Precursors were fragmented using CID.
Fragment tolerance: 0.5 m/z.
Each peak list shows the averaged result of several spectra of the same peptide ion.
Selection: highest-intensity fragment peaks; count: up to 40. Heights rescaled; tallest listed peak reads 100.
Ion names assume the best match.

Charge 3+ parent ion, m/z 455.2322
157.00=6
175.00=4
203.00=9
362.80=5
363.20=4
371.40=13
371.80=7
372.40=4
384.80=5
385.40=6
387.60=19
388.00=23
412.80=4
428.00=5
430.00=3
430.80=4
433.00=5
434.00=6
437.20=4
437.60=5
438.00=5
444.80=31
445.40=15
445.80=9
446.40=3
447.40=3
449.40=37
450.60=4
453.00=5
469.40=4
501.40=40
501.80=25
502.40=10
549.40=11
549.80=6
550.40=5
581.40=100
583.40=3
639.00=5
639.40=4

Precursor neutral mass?
Taking the proton mass 1.00728 off the m/z and then multiplying by 3 gives 1362.675 Da.

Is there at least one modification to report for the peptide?
Yes (carbamidomethylation on C3 and oxidation on M5).

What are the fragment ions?
371.40 y6²⁺, 444.80 y7²⁺, 501.40 y8²⁺, 581.40 y9²⁺, 388.00 y9³⁺, 203.00 b2, 157.00 y1-H2O, 449.40 p-H2O³⁺

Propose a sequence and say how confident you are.
SDC(+57.02)LM(+15.99)SLRPIR
Estimated probability: 99%

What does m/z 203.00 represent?
Assignment for m/z 203.00: b2, i.e. the first 2 residues (SD), charge 1+.

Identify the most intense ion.
The signal at m/z 581.40 is annotated y9²⁺: the last 9 residues (CLMSLRPIR), charge 2+.

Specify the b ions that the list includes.
b2.

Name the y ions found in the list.
y6, y7, y8 and y9.